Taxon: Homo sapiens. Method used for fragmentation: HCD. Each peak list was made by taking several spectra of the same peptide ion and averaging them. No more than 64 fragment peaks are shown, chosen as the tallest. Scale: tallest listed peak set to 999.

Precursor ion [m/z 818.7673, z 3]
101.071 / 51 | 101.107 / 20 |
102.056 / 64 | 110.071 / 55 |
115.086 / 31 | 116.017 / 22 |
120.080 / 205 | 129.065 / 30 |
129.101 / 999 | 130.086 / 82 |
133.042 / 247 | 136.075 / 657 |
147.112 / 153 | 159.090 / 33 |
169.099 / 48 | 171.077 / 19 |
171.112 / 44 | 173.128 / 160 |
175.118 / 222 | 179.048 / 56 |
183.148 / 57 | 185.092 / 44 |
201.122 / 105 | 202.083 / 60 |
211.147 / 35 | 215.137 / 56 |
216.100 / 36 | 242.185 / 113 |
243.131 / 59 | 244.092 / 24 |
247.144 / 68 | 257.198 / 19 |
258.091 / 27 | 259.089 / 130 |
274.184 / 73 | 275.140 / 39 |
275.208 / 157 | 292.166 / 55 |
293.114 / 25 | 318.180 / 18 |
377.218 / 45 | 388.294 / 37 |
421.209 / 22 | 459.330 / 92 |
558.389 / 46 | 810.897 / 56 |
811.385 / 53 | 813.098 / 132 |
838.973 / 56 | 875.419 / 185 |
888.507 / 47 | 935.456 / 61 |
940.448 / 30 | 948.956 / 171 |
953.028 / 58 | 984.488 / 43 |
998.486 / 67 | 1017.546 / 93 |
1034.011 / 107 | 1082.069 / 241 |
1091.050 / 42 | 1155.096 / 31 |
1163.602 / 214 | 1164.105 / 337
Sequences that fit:
#1 KYEEEVSLRATAENEFVALKK (99%)
Formula: C109H176N28O36 | Bond coverage: 13 of 20 | Order taken from the database: S7-N14
Interpreted peaks: a1 = 101.107, immonium E = 102.056, immonium F = 120.080, y1-18 = 129.101, y1-17 = 130.086, immonium Y = 136.075, y1 = 147.112, int. VA = 171.112, int. SL-28 = 173.128, int. SL = 201.122, int. EN-28 = 216.100, int. LK = 242.185, int. EN = 244.092, int. FV = 247.144, y2-18 = 257.198, int. EE = 259.089, b2-17 = 275.140, y2 = 275.208, b2 = 292.166, int. YE = 293.114, int. FVA = 318.180, y3 = 388.294, b3 = 421.209, y4 = 459.330, b14^2+ = 810.897, b14^2+ isotope = 811.385, parent-17^3+ = 813.098, y15^2+ = 838.973, b15^2+ = 875.419, y16^2+ = 888.507, b16-17^2+ = 940.448, b16^2+ = 948.956, y17^2+ = 953.028, b17^2+ = 998.486, y18^2+ = 1017.546, b18^2+ = 1034.011, y19^2+ = 1082.069, y20-17^2+ = 1155.096, y20^2+ = 1163.602, y20^2+ isotope = 1164.105